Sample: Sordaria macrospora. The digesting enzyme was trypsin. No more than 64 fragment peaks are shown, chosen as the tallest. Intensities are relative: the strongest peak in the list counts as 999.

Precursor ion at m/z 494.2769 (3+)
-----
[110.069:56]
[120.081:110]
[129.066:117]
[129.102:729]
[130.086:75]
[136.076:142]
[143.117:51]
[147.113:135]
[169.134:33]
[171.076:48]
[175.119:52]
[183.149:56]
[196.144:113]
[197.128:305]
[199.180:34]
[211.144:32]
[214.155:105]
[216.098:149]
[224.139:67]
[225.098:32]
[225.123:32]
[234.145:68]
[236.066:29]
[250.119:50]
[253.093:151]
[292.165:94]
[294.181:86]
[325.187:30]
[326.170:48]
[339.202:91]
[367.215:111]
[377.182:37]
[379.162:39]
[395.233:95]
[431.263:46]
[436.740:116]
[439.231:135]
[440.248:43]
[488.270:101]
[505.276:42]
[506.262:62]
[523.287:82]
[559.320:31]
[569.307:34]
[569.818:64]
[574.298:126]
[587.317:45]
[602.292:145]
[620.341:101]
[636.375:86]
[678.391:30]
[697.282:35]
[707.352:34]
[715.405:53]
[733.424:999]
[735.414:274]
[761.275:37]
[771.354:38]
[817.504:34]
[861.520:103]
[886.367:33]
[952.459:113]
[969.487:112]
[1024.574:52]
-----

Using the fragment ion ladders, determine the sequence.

Precursor neutral mass is 1479.809 Da (m/z 494.2769, charge state 3+).

The y ions, taken from the C-terminus, build up from water plus a proton (19.018):
y1 147.113: +128.095 = K
y2 294.181: +147.068 = F
y3 395.233: +101.052 = T
y4 523.287: +128.054 = Q
y5 636.375: +113.088 = L/I
y6 733.424: +97.049 = P
y7 861.520: +128.096 = K
y8 1024.574: +163.054 = Y
Delta mass, final y ion to intact peptide (MH+): 456.24 = an unread stretch

Combined: [456.24]YKPLQTFK. These steps give only the mass of each gap. Read L as L or I.

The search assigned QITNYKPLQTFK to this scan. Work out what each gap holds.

456.24 Da is QITN, whose residues add up to 456.233.
Its calculated mass is 1479.809 Da, and the precursor gives 1479.809.

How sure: 0.99
Ions assigned:
120.08  Imm-F
129.10  y1-H2O
130.09  y1-NH3
136.08  Imm-Y
147.11  y1
183.15  internal-PL-CO
211.14  internal-PL
214.16  a2
216.10  internal-TN
224.14  b2-H2O
225.12  b2-NH3
292.17  internal-YK
294.18  y2
325.19  b3-H2O
326.17  b3-NH3
339.20  internal-PLQ
367.22  y6++
377.18  internal-QTF
379.16  internal-TNY
395.23  y3
431.26  y7++
439.23  b4-H2O
440.25  internal-PLQT
488.27  prec-H2O+++
505.28  y4-H2O
506.26  y4-NH3
523.29  y4
569.82  y9++
587.32  internal-PLQTF
602.29  b5-H2O
620.34  y10++
636.38  y5
715.41  y6-H2O
733.42  y6
861.52  y7
1024.57  y8